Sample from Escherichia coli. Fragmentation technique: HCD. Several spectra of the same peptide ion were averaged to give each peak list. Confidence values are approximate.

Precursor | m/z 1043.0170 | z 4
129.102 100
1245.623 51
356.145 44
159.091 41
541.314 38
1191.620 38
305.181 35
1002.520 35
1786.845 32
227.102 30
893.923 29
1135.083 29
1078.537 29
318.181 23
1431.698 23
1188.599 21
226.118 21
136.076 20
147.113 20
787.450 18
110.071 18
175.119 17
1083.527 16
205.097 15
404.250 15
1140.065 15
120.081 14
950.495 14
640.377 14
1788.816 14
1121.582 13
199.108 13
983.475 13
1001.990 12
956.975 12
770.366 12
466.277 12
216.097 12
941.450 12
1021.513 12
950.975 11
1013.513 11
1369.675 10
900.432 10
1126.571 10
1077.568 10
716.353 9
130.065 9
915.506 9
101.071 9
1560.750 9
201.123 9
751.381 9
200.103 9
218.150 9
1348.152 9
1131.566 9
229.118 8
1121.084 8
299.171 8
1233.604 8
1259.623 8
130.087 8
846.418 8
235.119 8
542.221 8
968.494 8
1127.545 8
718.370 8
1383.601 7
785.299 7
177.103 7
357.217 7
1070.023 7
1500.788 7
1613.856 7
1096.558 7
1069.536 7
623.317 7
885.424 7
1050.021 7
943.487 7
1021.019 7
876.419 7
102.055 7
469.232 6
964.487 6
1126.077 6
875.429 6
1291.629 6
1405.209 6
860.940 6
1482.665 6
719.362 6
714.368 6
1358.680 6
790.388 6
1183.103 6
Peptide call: IDKPEADPDRVKN[+0.9840]ELSQYGILPEEWGGESQFVHVSAK [0.98]
Source protein: Translation initiation factor IF-2 (infB, P0A705) | Protein positions: 500-536 | Species: Escherichia coli
Peak annotations: 101.071 is immonium Q | 102.055 is immonium E | 110.071 is immonium H | 120.081 is immonium F | 129.102 is y1-H2O | 130.087 is y1-NH3 | 136.076 is immonium Y | 147.113 is y1 | 159.091 is immonium W | 199.108 is int(PE-CO) | 201.123 is a2 | 216.097 is int(SQ) | 218.150 is y2 | 227.102 is int(PE) | 229.118 is b2 | 305.181 is y3 | 356.145 is int(PEE) | 357.217 is b3 | 404.250 is y4 | 469.232 is int(LPEE) | 541.314 is y5 | 542.221 is int(PEEW) | 623.317 is y12 2+ | 640.377 is y6 | 716.353 is y13 2+ | 787.450 is y7 | 893.923 is y16 2+ | 915.506 is y8 | 941.450 is y17-H2O 2+ | 1070.023 is b19-H2O 2+ | 1126.571 is b20-H2O 2+ | 1131.566 is y10 | 1183.103 is b21-H2O 2+ | 1188.599 is y11 | 1245.623 is y12 | 1369.675 is b24 2+ | 1431.698 is y13 | 1560.750 is y14 | 1786.845 is y16